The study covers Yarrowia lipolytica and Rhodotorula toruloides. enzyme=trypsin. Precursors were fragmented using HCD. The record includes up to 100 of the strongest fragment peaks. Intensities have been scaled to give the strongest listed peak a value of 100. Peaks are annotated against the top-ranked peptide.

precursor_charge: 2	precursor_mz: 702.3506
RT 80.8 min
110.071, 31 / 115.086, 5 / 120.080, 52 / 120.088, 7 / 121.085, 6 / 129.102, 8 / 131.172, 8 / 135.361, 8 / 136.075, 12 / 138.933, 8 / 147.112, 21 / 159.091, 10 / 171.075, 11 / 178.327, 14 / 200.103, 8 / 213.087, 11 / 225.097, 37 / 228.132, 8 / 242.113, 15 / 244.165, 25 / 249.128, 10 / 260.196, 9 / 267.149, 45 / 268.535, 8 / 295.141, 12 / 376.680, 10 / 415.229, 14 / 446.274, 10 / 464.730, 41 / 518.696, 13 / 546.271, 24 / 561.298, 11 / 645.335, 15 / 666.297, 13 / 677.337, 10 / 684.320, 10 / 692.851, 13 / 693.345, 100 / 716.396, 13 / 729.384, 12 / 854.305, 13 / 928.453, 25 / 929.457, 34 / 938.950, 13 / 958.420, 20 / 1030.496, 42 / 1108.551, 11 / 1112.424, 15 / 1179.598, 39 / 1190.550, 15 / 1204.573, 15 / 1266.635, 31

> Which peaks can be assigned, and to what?
Imm-H 110.071, Imm-F 120.080, Imm-F 13C 121.085, y1-H2O+ 129.102, y1+ 147.112, Imm-W 159.091, b2+ 225.097, y2+ 260.196, y3+ 446.274, y9-NH3++ 546.271, y4+ 561.298, parent-H2O++ 693.345, b9+ 958.420, y10+ 1179.598, y11+ 1266.635

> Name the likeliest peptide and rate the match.
HSAFSELADWLK, confident

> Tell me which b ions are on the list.
b2 and b9.